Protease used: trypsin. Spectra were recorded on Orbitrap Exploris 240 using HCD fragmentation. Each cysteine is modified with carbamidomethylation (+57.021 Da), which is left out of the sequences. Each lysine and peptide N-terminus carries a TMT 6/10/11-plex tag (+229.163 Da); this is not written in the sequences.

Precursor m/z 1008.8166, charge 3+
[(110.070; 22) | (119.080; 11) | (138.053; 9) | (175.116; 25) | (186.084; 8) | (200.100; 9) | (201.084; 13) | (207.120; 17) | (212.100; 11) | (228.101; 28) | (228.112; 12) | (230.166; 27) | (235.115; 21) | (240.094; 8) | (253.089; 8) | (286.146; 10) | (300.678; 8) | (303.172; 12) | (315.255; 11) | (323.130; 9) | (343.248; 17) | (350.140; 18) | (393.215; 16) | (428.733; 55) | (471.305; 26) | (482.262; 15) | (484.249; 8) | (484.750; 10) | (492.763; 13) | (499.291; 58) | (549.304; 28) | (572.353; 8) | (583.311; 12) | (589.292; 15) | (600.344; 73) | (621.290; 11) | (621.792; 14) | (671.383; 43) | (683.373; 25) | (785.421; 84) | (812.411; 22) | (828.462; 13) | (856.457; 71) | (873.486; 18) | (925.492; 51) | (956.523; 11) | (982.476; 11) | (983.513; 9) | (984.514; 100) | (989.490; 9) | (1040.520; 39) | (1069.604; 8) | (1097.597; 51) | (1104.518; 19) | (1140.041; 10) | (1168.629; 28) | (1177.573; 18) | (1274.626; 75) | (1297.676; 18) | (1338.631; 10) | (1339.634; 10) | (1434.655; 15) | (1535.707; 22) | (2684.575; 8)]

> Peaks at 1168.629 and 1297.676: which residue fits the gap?
The spacing comes out at 129.047. That corresponds to glutamate (E), residue mass 129.043.

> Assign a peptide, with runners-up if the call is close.
LQEANAQLAEQTCPHDLEM[+15.9949]TPVQR - 0.95

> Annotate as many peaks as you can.
110.07 H immonium
175.12 y1
186.08 internal AN
200.10 internal AQ
201.08 internal EA
207.12 internal PH-CO
230.17 whole tag
235.12 internal PH
253.09 internal HD
286.15 y2-NH3
303.17 y2
315.26 a1
343.25 b1
350.14 internal PHD
471.31 b2
482.26 y4-NH3
499.29 y4
572.35 a3
583.31 y5-NH3
589.29 y10-CH4SO^2
600.34 b3
621.29 y10^2
621.79 y10^2 iso1
671.38 b4
683.37 y6-CH4SO
785.42 b5
812.41 y7-CH4SO
828.46 a6
856.46 b6
925.49 y8-CH4SO
956.52 a7
984.51 b7
989.49 y8
1040.52 y9-CH4SO
1069.60 a8
1097.60 b8
1104.52 y9
1168.63 b9
1177.57 y10-CH4SO
1274.63 y11-CH4SO
1297.68 b10
1338.63 y11
1339.63 y11 iso1
1434.66 y12-CH4SO
1535.71 y13-CH4SO

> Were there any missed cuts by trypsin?
There are none.

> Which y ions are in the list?
y1, y2, y4, y8, y9, y10 and y11.